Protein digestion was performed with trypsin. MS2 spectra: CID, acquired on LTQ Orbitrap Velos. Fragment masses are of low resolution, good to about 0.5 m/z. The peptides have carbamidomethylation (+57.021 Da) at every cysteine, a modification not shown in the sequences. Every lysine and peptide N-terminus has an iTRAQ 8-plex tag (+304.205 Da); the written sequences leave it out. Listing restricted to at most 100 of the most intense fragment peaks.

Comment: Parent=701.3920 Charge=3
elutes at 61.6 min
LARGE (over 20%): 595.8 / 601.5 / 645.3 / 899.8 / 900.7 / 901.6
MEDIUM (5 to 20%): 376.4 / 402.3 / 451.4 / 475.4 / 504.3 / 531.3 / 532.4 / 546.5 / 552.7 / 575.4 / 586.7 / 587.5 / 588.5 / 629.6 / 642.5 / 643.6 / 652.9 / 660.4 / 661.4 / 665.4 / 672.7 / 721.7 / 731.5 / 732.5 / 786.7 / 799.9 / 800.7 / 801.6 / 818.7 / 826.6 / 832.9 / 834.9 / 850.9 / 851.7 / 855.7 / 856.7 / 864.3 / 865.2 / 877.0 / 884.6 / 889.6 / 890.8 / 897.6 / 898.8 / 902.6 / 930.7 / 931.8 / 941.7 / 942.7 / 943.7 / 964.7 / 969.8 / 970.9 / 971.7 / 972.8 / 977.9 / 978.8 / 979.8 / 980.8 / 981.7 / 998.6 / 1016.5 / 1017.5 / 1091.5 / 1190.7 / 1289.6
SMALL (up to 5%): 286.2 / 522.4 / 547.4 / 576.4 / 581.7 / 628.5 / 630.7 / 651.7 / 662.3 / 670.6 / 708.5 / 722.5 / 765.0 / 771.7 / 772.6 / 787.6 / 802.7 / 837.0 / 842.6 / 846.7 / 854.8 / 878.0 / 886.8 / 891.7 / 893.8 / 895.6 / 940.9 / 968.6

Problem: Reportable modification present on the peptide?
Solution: Modifications to report: none.

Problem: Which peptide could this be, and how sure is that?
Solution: AQALLERDGLAEEVQR 90%

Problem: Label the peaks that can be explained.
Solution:
y2-NH3 286.2
b1 376.4
y3 402.3
y8^2+ 451.4
b2 504.3
y4 531.3
y4 isotope 532.4
b3 575.4
b3 isotope 576.4
y10^2+ 586.7
b8^2+ 601.5
y5 660.4
y5 isotope 661.4
y6 731.5
y6 isotope 732.5
b12^2+ 786.7
b13^2+ 850.9
y15^2+ 864.3
y8 901.6
y8 isotope 902.6
b6 930.7
b6 isotope 931.8
b15^2+ 964.7
y9 1016.5
y9 isotope 1017.5

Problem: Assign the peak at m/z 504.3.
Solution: m/z 504.3 is assigned as b2, that is, the first 2 residues (AQ), charge 1+.

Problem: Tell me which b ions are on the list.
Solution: b1, b2, b3, b6, b8, b12, b13 and b15.